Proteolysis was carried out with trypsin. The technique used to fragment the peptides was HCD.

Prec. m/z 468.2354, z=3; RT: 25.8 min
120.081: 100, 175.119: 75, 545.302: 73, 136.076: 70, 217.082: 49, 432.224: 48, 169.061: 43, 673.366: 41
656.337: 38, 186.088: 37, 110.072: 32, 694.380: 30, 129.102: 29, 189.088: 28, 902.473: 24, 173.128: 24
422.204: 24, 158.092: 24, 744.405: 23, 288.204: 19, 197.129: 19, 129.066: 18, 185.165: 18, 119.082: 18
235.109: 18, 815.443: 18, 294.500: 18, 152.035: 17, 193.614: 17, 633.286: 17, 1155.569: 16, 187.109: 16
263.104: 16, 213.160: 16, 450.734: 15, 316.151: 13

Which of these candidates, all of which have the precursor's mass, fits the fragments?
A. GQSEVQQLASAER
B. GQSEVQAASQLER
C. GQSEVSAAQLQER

(C)
The b and y ion matches total 3 for A, 4 for B and 8 for C.

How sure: 99%
Ions assigned: {"a2": 158.09, "b2-NH3": 169.06, "y1": 175.12, "b2": 186.09, "VS internal": 187.11, "SE-CO internal": 189.09, "SE internal": 217.08, "SEV internal": 316.15, "y3": 432.22, "y4": 545.30, "y5-NH3": 656.34, "y5": 673.37, "y6": 744.41, "y7": 815.44, "y8": 902.47}